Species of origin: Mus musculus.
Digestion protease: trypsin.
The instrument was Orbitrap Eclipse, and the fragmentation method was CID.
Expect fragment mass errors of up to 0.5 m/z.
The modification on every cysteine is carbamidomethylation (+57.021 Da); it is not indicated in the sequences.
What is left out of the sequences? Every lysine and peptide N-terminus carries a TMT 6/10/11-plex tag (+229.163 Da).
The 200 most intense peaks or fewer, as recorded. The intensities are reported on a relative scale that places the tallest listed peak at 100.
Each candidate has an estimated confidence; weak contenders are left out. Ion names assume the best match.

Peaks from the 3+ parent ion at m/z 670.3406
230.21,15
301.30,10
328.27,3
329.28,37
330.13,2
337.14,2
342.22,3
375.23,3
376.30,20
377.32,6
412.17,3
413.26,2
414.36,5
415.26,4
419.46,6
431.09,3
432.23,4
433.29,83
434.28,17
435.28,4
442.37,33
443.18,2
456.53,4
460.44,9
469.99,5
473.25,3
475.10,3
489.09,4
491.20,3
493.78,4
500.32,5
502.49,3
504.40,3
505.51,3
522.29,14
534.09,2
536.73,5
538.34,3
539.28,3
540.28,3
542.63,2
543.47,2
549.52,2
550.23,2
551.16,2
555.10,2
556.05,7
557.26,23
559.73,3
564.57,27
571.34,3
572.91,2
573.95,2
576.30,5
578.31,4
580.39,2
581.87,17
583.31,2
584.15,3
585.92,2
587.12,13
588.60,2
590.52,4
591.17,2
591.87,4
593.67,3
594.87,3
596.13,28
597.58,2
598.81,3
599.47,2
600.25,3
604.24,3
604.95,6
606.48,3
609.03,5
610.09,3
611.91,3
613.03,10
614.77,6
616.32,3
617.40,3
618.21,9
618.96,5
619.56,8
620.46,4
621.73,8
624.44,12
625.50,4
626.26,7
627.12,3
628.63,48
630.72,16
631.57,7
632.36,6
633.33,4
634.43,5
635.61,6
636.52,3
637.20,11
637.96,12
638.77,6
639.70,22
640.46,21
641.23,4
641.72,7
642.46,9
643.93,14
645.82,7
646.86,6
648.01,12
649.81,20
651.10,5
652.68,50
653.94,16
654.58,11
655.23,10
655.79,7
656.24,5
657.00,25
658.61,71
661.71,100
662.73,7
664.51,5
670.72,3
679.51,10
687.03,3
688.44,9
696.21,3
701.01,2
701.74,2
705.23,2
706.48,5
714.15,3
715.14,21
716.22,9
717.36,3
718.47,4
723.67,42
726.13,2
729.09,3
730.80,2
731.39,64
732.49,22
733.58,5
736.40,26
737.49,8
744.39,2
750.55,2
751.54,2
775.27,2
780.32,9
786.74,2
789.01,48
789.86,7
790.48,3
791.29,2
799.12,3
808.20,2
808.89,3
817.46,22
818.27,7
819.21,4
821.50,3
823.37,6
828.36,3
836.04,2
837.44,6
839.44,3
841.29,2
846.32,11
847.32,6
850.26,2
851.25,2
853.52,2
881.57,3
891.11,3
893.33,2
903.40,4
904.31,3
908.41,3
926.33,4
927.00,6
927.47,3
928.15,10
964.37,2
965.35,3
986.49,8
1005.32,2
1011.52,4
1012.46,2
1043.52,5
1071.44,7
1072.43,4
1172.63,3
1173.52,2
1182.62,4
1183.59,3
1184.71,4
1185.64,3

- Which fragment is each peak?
  376.30 y1; 377.32 y1 iso1; 433.29 y2; 434.28 y2 iso1; 587.12 b9²⁺; 618.21 b3; 628.63 b10-H2O²⁺; 637.20 b10²⁺; 639.70 y11²⁺; 657.00 b11-H2O²⁺; 679.51 y4; 723.67 b12²⁺; 731.39 b4; 732.49 b4 iso1; 736.40 y5; 737.49 y5 iso1; 789.01 b13²⁺; 837.44 y6; 1172.63 b9; 1173.52 b9 iso1

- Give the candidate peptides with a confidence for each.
  ECVLPGGETTGDMGK, high